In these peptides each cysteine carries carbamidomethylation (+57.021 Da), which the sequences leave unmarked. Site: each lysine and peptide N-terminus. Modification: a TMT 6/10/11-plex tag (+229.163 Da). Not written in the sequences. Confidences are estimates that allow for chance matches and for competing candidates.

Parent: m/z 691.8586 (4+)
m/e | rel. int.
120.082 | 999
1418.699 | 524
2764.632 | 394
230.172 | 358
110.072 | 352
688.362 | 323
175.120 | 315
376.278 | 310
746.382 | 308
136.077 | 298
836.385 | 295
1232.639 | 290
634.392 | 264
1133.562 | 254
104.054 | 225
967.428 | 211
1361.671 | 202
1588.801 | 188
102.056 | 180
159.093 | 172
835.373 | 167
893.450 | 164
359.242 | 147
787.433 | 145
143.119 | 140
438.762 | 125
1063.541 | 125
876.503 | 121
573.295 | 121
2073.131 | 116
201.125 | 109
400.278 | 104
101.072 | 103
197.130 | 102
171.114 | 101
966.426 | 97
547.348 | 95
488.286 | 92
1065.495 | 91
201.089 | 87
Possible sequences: {"YFHGTPSNVEGIGIFEVAEEALR": "confident"}
Modified residues: only the fixed ones; Calculated mass: 2763.4071 Da; Backbone bonds with an ion: 11 of 22; From protein: Glutamate synthase [NADPH] large chain (gltB1, Q0K672); Organism: Cupriavidus necator; Observed mass: 2763.405 Da; Residues whose order the peaks leave open: Y1-N8, I12-G13, F15-E16, A18-E19, A21-L22
Identified fragments: 175.120 [y1]; 359.242 [y3]; 488.286 [y4]; 688.362 [y6]; 787.433 [y7]; 1063.541 [y9]; 1133.562 [b8]; 1232.639 [b9]; 1361.671 [b10]; 1418.699 [b11]; 1588.801 [b13]; 143.119 [internal-GI-CO]; 171.114 [internal-GI]; 201.089 [internal-AE]; 102.056 [imm E]; 110.072 [imm H]; 120.082 [imm F]; 136.077 [imm Y]; 230.172 [intact tag]

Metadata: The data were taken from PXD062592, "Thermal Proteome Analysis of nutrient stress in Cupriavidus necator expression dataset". The sample was obtained from Cupriavidus necator H16. The sample: strain: H16; material: cells. enzyme=trypsin. Spectra from Q Exactive. Processing: isotope clusters collapsed and converted to charge 1; other peaks left as measured.